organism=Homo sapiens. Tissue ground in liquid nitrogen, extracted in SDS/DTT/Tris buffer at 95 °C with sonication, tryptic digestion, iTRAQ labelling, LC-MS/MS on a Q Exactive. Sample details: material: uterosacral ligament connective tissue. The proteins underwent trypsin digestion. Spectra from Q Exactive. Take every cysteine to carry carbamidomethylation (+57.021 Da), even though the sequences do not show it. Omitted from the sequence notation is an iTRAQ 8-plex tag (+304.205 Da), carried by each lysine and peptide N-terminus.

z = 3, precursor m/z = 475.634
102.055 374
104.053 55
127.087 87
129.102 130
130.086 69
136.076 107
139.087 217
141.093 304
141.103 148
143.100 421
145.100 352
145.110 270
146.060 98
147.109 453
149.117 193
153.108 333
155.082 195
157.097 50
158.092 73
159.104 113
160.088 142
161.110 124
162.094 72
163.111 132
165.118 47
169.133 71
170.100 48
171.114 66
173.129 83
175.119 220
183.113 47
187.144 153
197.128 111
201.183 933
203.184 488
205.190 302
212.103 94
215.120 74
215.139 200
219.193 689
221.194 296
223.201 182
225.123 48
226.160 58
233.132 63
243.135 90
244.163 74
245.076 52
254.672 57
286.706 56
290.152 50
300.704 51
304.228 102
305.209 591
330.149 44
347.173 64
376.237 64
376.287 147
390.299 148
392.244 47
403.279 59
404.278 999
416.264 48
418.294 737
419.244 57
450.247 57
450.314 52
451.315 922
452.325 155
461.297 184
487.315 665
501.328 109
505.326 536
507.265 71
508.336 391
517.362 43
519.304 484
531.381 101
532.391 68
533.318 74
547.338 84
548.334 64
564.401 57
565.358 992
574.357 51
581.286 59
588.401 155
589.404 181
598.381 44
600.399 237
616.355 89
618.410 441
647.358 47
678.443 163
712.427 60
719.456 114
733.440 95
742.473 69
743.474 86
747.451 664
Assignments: {"imm. E": 102.055, "y1++": 226.160, "y2++": 254.672, "cleaved tag": 305.209, "a1": 376.287, "b1": 404.278, "y1": 451.315, "b2-H2O": 487.315, "b2": 505.326, "y2": 508.336, "y3-NH3": 548.334, "y3": 565.358, "b3-H2O": 600.399, "b3": 618.410, "y4": 678.443, "a4": 719.456, "b4": 747.451}
Matches:
1. VTLELGGK [90%]
2. LSLELGGK [5%]
More than one peptide fits the precursor and some of the fragments.
Modifications: only the fixed ones | Calculated monoisotopic mass: 1423.8860 Da | Intensity explained: 37% | Backbone bonds with an ion: 7 of 7 | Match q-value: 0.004 | Neutral mass: 1423.880 Da | Residues whose order the peaks leave open: none